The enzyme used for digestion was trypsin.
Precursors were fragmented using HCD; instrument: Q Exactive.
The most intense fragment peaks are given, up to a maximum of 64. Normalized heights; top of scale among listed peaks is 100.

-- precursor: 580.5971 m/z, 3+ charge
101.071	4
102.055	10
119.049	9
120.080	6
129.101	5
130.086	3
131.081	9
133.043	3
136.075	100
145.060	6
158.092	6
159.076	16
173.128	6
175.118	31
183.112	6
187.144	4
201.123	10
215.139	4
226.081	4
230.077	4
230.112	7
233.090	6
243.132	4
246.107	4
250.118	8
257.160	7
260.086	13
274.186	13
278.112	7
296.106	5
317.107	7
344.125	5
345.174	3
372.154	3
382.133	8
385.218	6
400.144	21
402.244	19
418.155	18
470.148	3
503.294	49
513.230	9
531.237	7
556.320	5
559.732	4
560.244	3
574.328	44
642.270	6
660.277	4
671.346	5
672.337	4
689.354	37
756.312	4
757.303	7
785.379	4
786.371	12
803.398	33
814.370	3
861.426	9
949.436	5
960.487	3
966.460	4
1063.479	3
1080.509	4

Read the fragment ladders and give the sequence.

Precursor at m/z 580.5971 and 3+, hence neutral mass 1738.769 Da.

Beginning at water plus a proton (19.018), read the y ions from the C-terminus:
y1 175.118: +156.100 = R
y2 274.186: +99.068 = V
y3 402.244: +128.058 = Q
y4 503.294: +101.050 = T
y5 574.328: +71.034 = A
y6 689.354: +115.026 = D
y7 803.398: +114.044 = N
y8 966.460: +163.062 = Y
y9 1080.509: +114.049 = N
From the final y ion to the whole peptide (MH+): 659.27 = a stretch of undetermined residues

Start at 1.007 (a proton) and follow the b series from the N-terminus:
b2 159.076: +158.069 = a gap, perhaps A + S, or G + T
b3 246.107: +87.031 = S
b5 418.155: +172.048 = a gap, perhaps D + G
b6 531.237: +113.082 = L/I
b7 660.277: +129.040 = E

Putting the steps together: [gap 158.069]S[gap 172.048]LENYNDATQVR. This is not a full sequence. Each L may be isoleucine.

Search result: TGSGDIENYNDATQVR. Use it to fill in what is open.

158.069 Da is TG, whose residues add up to 158.069.
172.048 Da is GD, whose residues add up to 172.048.
The peptide's calculated mass is 1738.776 Da.

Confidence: secure, 99%
Peaks accounted for: [(101.07, "imm. Q"), (102.06, "imm. E"), (131.08, "a2"), (136.08, "imm. Y"), (145.06, "GS internal"), (158.09, "y1-NH3"), (159.08, "b2"), (175.12, "y1"), (215.14, "IE-CO internal"), (230.08, "ND internal"), (230.11, "TQ internal"), (243.13, "IE internal"), (246.11, "b3"), (250.12, "NY-CO internal"), (257.16, "y2-NH3"), (260.09, "SGD internal"), (274.19, "y2"), (278.11, "NY internal"), (317.11, "GSGD internal"), (385.22, "y3-NH3"), (400.14, "b5-H2O"), (402.24, "y3"), (418.16, "b5"), (503.29, "y4"), (513.23, "b6-H2O"), (531.24, "b6"), (556.32, "y5-H2O"), (574.33, "y5"), (642.27, "b7-H2O"), (660.28, "b7"), (671.35, "y6-H2O"), (689.35, "y6"), (756.31, "b8-H2O"), (757.30, "b8-NH3"), (785.38, "y7-H2O"), (786.37, "y7-NH3"), (803.40, "y7"), (949.44, "y8-NH3"), (966.46, "y8"), (1063.48, "y9-NH3"), (1080.51, "y9")]